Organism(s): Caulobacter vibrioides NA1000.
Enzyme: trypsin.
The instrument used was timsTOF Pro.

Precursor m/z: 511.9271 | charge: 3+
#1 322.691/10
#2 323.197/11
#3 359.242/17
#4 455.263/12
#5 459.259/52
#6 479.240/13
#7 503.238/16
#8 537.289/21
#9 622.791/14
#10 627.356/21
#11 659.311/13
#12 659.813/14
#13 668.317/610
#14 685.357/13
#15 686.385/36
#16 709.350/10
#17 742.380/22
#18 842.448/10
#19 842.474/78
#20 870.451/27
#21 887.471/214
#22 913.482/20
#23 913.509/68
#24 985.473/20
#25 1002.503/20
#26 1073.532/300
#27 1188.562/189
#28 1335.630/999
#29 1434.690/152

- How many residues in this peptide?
  Number of residues: 14.

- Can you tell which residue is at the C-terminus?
  Residue: arginine (R).

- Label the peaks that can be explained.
  359.242 = y3 +ALR, 887.471 = y8, 1002.503 = y9 +D, 1073.532 = y10 +A, 1188.562 = y11 +D, 1335.630 = y12 +F, 668.317 = y12++, 1434.690 = y13 +V, 627.356 = y5-NH3, 742.380 = y6-NH3, 870.451 = y8-NH3, 985.473 = y9-NH3, 659.311 = y12-H2O++, 659.813 = y12-NH3++

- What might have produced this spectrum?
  {"VVFDADGADREALR": "99%"}

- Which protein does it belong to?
  Formyltetrahydrofolate deformylase (purU, A0A0H3CE68), residues 46 to 59.

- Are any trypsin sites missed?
  No cut occurred after R10, so the count is 1.

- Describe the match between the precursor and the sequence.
  +0.7 ppm, based on a calculated m/z of 511.9267.

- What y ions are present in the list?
  y3, y8, y9, y10, y11, y12 and y13.